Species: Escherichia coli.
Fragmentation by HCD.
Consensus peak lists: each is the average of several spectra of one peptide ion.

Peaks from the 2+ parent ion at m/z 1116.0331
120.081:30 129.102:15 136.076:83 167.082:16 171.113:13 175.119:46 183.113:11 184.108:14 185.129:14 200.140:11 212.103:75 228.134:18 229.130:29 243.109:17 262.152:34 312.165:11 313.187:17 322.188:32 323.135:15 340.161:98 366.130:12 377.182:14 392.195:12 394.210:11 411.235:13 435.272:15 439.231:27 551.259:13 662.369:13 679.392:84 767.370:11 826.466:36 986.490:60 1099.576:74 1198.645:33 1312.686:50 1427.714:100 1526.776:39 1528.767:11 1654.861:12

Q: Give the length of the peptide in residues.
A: Number of residues: 18.

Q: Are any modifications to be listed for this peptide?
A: Yes, it is modified: deamidation on N8 and carbamidomethylation on C12.

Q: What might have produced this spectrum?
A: SDYPNQVN[+0.9840]NVLC[+57.0215]FPFIFR [98%]

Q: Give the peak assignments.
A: 120.081 (immonium F), 136.076 (immonium Y), 175.119 (y1), 184.108 (int. PN-CO), 200.140 (int. QV-CO), 212.103 (int. PN), 228.134 (int. QV), 243.109 (int. NQ), 322.188 (y2), 340.161 (int. PNQ), 366.130 (b3), 392.195 (int. FPF), 435.272 (y3), 439.231 (int. PNQV), 662.369 (y5-NH3), 679.392 (y5), 826.466 (y6), 986.490 (y7), 1099.576 (y8), 1198.645 (y9), 1312.686 (y10), 1427.714 (y11), 1526.776 (y12)

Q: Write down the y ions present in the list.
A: y1, y2, y3, y5, y6, y7, y8, y9, y10, y11 and y12.

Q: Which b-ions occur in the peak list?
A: b3.